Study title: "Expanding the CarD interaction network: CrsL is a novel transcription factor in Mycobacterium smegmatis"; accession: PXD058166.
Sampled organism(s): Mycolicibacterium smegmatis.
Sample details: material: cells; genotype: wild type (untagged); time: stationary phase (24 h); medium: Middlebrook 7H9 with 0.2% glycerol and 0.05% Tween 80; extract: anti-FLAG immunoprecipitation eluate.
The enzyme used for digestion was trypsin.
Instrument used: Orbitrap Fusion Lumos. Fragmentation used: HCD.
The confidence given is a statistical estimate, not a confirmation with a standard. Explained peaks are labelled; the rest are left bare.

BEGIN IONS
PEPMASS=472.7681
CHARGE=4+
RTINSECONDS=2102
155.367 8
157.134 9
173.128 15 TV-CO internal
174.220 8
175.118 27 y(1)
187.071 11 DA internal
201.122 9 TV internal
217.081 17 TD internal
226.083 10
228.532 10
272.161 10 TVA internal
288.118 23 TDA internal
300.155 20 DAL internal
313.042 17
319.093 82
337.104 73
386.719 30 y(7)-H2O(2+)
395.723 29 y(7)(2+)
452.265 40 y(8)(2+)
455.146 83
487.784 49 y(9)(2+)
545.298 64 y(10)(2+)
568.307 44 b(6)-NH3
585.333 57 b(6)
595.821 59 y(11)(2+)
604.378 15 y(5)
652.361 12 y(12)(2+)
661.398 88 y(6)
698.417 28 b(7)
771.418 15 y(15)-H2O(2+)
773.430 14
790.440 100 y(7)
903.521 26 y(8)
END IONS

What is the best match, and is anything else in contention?
KTVAANLTDALEGSTLKR
Estimated probability: 0.99

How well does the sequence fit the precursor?
Calculated m/z 472.7679 implies an error of +0.4 ppm.

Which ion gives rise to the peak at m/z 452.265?
The peak at m/z 452.265 is y(8)(2+): the last 8 residues (LEGSTLKR), charge 2+.

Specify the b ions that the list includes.
b6 and b7.